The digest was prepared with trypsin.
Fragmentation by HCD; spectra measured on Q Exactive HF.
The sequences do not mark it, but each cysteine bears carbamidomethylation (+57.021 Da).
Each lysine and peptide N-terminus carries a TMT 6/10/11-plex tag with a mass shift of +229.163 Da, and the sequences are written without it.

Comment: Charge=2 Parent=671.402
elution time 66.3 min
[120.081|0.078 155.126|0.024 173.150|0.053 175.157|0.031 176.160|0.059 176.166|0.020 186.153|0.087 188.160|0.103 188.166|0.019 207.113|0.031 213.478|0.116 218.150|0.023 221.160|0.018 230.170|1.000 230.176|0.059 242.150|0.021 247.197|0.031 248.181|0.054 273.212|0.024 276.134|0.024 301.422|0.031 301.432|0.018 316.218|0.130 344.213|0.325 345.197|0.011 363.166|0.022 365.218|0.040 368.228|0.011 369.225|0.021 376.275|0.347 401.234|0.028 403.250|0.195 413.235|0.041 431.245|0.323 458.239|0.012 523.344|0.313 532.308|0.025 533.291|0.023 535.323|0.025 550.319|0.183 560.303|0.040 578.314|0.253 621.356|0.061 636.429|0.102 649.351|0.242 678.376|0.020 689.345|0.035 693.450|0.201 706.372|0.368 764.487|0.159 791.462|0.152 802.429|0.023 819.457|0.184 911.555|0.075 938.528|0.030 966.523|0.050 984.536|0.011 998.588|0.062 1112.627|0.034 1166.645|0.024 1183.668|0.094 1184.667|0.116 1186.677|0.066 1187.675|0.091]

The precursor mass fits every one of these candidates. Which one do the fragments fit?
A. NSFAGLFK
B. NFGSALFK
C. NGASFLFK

Candidate A. Matches (b and y ions) = 14 for A, 8 for B and 9 for C.

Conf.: 99%
Labelled peaks:
cleaved tag 230.17
b5 706.37
y1 376.28
b1 344.21
b2 431.25
y2 523.34
b3 578.31
b4 649.35
y4 693.45
a2 403.25
b6 819.46
a3 550.32
y5 764.49
a6 791.46
a1 316.22
y3 636.43
immonium F 120.08
y6 911.56
y7 998.59
a4 621.36
b7 966.52
b2-H2O 413.24
b3-H2O 560.30
b5-NH3 689.35
a7 938.53
internal FAG 276.13
b6-NH3 802.43
internal SFAG 363.17
internal AGL 242.15
a5 678.38